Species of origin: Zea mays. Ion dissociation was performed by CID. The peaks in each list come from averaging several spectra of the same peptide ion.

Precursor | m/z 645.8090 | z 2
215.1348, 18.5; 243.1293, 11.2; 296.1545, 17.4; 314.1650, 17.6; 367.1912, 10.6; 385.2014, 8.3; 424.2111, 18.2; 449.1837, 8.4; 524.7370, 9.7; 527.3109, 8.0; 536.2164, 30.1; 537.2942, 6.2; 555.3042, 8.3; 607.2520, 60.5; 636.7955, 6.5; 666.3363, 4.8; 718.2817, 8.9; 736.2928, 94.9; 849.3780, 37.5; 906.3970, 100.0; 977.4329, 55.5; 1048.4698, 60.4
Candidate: EIAAGLEASNC(+57.02)R 0.99
PTMs: carbamidomethylation on C11; Molecular formula: C51H87N17O20S; Theoretical neutral mass: 1289.6034 Da; Bond coverage: 8 of 11; Residues the ladder does not order: E1-I2, N10-R12
Fragment assignments:
906.3970 → y(8)
736.2928 → y(6)
607.2520 → y(5)
1048.4698 → y(10)
977.4329 → y(9)
849.3780 → y(7)
536.2164 → y(4)
215.1348 → a(2)
424.2111 → b(5)-H2O
314.1650 → b(3)
296.1545 → b(3)-H2O
243.1293 → b(2)
367.1912 → b(4)-H2O
524.7370 → y(10) 2+
718.2817 → y(6)-H2O
449.1837 → y(3)
385.2014 → b(4)
555.3042 → b(6)
527.3109 → a(6)
636.7955 → p-H2O 2+
537.2942 → b(6)-H2O
666.3363 → b(7)-H2O